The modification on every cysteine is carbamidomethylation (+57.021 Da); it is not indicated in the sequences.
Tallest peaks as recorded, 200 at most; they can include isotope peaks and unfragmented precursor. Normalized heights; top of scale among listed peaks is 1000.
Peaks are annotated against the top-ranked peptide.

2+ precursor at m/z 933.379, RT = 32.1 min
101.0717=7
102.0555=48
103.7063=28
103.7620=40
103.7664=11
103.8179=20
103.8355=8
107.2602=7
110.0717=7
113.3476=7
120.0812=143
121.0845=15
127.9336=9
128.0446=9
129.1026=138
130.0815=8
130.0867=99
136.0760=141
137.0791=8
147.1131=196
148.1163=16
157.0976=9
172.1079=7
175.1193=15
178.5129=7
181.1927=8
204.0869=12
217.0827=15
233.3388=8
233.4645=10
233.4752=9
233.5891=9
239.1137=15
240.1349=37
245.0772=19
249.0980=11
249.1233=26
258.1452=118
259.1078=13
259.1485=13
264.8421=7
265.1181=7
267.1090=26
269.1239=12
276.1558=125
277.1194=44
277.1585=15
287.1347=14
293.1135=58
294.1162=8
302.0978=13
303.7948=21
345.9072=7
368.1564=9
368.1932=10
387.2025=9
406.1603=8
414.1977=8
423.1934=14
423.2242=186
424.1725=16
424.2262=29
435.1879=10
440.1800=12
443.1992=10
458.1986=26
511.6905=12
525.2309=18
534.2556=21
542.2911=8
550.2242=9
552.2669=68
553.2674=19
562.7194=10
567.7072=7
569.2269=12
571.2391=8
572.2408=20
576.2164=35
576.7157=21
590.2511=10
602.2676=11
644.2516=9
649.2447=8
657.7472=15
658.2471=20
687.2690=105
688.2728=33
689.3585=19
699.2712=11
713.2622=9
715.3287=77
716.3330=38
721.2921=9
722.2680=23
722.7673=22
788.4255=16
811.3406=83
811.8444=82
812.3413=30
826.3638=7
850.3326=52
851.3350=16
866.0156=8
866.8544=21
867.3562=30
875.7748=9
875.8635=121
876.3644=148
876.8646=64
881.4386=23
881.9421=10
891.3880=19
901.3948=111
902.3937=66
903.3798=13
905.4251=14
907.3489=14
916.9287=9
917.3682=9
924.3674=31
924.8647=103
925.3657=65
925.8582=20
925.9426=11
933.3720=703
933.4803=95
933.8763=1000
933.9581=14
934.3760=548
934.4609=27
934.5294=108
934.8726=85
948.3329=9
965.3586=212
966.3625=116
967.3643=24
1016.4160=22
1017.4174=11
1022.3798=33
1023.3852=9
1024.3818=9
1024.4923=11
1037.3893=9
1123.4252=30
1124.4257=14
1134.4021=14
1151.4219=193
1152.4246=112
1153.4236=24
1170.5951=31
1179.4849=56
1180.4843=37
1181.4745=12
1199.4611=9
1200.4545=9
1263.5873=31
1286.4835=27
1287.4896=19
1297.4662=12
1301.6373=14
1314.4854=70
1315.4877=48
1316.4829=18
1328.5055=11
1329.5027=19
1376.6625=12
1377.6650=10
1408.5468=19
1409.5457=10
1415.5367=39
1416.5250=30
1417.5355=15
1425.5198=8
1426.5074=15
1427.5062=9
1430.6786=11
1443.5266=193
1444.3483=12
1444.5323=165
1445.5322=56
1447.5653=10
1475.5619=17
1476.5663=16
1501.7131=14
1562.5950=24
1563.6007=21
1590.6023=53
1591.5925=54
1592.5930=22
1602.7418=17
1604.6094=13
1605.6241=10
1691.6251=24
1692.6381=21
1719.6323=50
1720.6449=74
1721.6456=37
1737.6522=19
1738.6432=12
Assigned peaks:
- imm. E, 102.0555
- imm. F, 120.0812
- imm. F iso1, 121.0845
- y1-H2O+, 129.1026
- y1-NH3+, 130.0867
- imm. Y, 136.0760
- imm. Y iso1, 137.0791
- y1+, 147.1131
- y1+ iso1, 148.1163
- a2+, 217.0827
- b2+, 245.0772
- int EF-CO, 249.1233
- y2-H2O+, 258.1452
- int EF-H2O, 259.1078
- y2-H2O+ iso1, 259.1485
- int EY-CO, 265.1181
- y2+, 276.1558
- int EF, 277.1194
- y2+ iso1, 277.1585
- int EY, 293.1135
- int EY iso1, 294.1162
- b3+, 302.0978
- int EFE, 406.1603
- y3+, 423.2242
- y3+ iso1, 424.2262
- int YEF, 440.1800
- int GRND, 443.1992
- b4+, 458.1986
- b9++, 511.6905
- y4-H2O+, 534.2556
- y4+, 552.2669
- y4+ iso1, 553.2674
- b10-NH3++, 567.7072
- int EYEF, 569.2269
- b5+, 572.2408
- b10++, 576.2164
- b10++ iso1, 576.7157
- y9++, 590.2511
- b11++, 657.7472
- b11++ iso1, 658.2471
- b6+, 687.2690
- b6+ iso1, 688.2728
- b12-H2O++, 713.2622
- y5+, 715.3287
- y5+ iso1, 716.3330
- b12++, 722.2680
- b12++ iso1, 722.7673
- y13++, 811.3406
- y13++ iso1, 811.8444
- y13++ iso2, 812.3413
- y6-H2O+, 826.3638
- b7+, 850.3326
- b7+ iso1, 851.3350
- y14-H2O++, 866.8544
- y14-NH3++, 867.3562
- y14++, 875.8635
- y14++ iso1, 876.3644
- y14++ iso2, 876.8646
- y7+, 901.3948
- y7+ iso1, 902.3937
- precursor-H2O++, 924.3674
- precursor-NH3++, 924.8647
- precursor-NH3++ iso1, 925.3657
- precursor++, 933.3720
- precursor++ iso1, 933.8763
- precursor++ iso2, 934.3760
- precursor++ iso3, 934.8726
- b8-NH3+, 948.3329
- b8+, 965.3586
- b8+ iso1, 966.3625
- b8+ iso2, 967.3643
- y8+, 1016.4160
- y8+ iso1, 1017.4174
- b9+, 1022.3798
- b9+ iso1, 1023.3852
- b9+ iso2, 1024.3818
- a10+, 1123.4252
- a10+ iso1, 1124.4257
- b10-NH3+, 1134.4021
- b10+, 1151.4219
- b10+ iso1, 1152.4246
- b10+ iso2, 1153.4236
- y9+, 1179.4849
- y9+ iso1, 1180.4843
- a11+, 1286.4835
- a11+ iso1, 1287.4896
- b11-NH3+, 1297.4662
- b11+, 1314.4854
- b11+ iso1, 1315.4877
- b11+ iso2, 1316.4829
- y11+, 1408.5468
- y11+ iso1, 1409.5457
- a12+, 1415.5367
- b12-H2O+, 1425.5198
- b12-NH3+, 1426.5074
- b12-NH3+ iso1, 1427.5062
- b12+, 1443.5266
- b12+ iso1, 1444.5323
- b12+ iso2, 1445.5322
- a13+, 1562.5950
- a13+ iso1, 1563.6007
- b13+, 1590.6023
- b13+ iso1, 1591.5925
- b13+ iso2, 1592.5930
- b14+, 1719.6323
- b14+ iso1, 1720.6449
- b14+ iso2, 1721.6456
Sequences that fit:
  DEGRNDYDGEYEFEK | confident
PTMs: none; Chemical formula: C79H108N20O33; Calculated monoisotopic mass: 1864.7388 Da; Bonds covered: 14 of 14; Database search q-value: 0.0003; Source protein: Protein disulfide-isomerase (LOC116295368, A0A6P8I2E5); Termini: one end was not made by the enzyme

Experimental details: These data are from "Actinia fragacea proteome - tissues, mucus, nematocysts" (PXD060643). The sample originates from Actinia fragacea. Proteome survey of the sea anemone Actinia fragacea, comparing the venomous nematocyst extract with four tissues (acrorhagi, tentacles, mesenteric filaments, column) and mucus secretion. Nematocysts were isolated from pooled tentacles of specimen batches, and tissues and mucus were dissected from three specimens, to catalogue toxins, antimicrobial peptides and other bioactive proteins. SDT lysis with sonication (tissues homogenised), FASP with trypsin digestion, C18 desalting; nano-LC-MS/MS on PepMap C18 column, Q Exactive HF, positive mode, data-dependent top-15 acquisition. Enzyme: trypsin. Instrument = Q Exactive HF; fragmentation = HCD.